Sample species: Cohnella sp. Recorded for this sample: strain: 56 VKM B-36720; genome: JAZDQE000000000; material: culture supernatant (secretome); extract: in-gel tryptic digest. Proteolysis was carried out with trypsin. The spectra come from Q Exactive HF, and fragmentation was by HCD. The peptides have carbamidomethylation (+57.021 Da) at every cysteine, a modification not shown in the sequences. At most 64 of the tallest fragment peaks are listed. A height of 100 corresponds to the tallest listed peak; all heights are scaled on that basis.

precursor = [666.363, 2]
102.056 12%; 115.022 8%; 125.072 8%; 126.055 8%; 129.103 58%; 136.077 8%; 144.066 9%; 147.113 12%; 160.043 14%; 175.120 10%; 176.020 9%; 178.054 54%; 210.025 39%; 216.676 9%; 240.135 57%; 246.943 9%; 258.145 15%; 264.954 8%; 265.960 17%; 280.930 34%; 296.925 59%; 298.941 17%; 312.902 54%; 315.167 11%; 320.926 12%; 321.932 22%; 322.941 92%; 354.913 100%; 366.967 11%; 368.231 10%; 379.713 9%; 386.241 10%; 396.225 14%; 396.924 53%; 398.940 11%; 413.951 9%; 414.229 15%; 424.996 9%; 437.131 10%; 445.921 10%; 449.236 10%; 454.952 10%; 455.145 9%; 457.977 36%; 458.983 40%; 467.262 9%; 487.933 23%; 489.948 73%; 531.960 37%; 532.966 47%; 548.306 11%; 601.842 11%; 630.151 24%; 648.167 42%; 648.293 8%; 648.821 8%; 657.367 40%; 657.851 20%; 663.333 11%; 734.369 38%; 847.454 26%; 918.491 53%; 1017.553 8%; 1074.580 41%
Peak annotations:
y1 147.113
y5 449.236
y6 548.306
y7 663.333
y8 734.369
y9 847.454
y10 918.491
y11 1017.553
y12 1074.580
y13^2+ 601.842
b2 258.145
b3 315.167
y1-18 129.103
b2-18 240.135
b4-18 396.225
b5-18 467.262
a1 102.056
prec-17^2+ 657.851
Candidate: EKGVAIADVSGTGK 0.99
PTMs: none; Chemical formula: C56H98N16O21; Monoisotopic mass: 1330.7092 Da; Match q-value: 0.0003; From protein: Dihydrolipoamide acetyltransferase component of pyruvate dehydrogenase complex (KB449_11990, A0ABT6TGI3); Protein positions: 158-171; Stretches of unproven order: S10-G13